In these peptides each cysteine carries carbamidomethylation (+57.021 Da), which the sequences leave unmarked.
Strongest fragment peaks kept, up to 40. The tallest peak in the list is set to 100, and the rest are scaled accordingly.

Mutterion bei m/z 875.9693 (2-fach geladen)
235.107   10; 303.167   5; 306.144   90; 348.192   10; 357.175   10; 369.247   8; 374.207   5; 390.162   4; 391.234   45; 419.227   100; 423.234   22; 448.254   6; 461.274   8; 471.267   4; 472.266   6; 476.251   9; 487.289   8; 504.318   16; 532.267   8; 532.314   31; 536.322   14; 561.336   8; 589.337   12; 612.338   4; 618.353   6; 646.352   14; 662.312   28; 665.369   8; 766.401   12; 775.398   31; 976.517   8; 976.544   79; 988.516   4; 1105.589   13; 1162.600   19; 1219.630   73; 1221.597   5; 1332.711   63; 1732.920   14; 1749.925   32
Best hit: AYAILGGEPLTEITFR - high
Modifications: none | Calculated mass: 1749.9301 Da | Mass error: -3.5 ppm | Intensity explained: 81% | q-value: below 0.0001 | Protein match: Ring hydroxylating diooxygenase (CCNA_00774, A0A0H3C7S2) | Protein positions: 233-248 | Protein's organism: Caulobacter vibrioides | Neutral mass: 1749.924 Da | Order not fixed by the main ion series: A1-Y2, P9-L10, T14-R16
Annotated peaks:
y3	423.234
y4	536.322
y5	665.369
y6	766.401
y8	976.544
y9	1105.589
y10	1162.600
y11	1219.630
y12	1332.711
b2	235.107
b3	306.144
b4	419.227
b5	532.314
b6	589.337
b7	646.352
b8	775.398
a4	391.234
a5	504.318
a6	561.336
internal-YAI	348.192
internal-LGGE	357.175
internal-YAIL	461.274

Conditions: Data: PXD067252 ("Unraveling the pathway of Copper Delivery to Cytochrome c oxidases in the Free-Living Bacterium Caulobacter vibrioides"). The material is from Caulobacter vibrioides NA1000. The digestion used trypsin. Recorded on timsTOF Pro.